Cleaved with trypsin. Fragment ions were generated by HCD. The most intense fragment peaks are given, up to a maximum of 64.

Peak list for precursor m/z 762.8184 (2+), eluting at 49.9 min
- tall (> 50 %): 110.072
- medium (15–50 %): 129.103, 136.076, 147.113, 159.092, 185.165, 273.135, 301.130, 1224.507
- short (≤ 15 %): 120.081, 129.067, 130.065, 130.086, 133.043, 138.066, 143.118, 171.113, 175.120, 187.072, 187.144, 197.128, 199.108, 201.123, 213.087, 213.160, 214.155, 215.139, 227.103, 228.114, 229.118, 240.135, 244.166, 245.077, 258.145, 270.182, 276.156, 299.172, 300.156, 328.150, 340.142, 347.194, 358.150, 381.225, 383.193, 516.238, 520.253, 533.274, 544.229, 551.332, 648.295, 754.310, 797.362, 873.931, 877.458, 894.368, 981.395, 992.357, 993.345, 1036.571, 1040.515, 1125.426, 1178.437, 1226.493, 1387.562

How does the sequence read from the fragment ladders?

Precursor neutral mass is 1523.622 Da (m/z 762.8184, charge state 2+).

Beginning at water plus a proton (19.018), read the y ions from the C-terminus:
y1 147.113: +128.095 = K
y2 276.156: +129.043 = E
y3 347.194: +71.038 = A
y4 533.274: +186.080 = W
y5 648.295: +115.021 = D
y7 894.368: +246.073 = a gap, perhaps D + M
y8 981.395: +87.027 = S
y10 1224.507: +243.112 = a gap, perhaps D + K, or G + W
y11 1387.562: +163.055 = Y
From the last y ion up to MH+: 137.07 = H

b series, N-terminal end first, starting from the mass of a proton (1.007):
b2 301.130: +300.123 = a gap, perhaps H + Y, or N + W
b3 358.150: +57.020 = G
b4 544.229: +186.079 = W
b 992.357: +448.128 = a stretch that the mass alone does not identify
b 1178.437: +186.080 = W
From the last b ion to the whole peptide (MH+ - H2O): 328.18 = a stretch that the mass alone does not identify

What the steps support is HYGWS[246.073 Da]DWAEK; they leave the rest open.

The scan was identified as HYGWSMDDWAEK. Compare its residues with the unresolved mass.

246.073 = MD (calculated 246.067)
The whole peptide comes to 1523.614 Da, against 1523.622 measured.

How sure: 0.99
Ion assignments: 110.072 [H immonium], 273.135 [a2], 301.130 [b2], 136.076 [Y immonium], 159.092 [W immonium], 147.113 [y1], 129.103 [y1-H2O], 1224.507 [y10], 533.274 [y4], 258.145 [y2-H2O], 130.086 [y1-NH3], 276.156 [y2], 992.357 [b8], 347.194 [y3], 340.142 [b3-H2O], 981.395 [y8], 1387.562 [y11], 648.295 [y5], 358.150 [b3], 516.238 [y4-NH3], 754.310 [precursor-NH3 2+], 894.368 [y7], 1178.437 [b9], 544.229 [b4]
Probably co-isolated: VIGIQEYDC[Carbamidomethyl]AVYNPDGIHPK, 3+, precursor 763.37. Ions: 213.160 [b2], 244.166 [y2], 270.182 [b3], 381.225 [y3], 551.332 [y5], 877.458 [y8], 1040.515 [y9]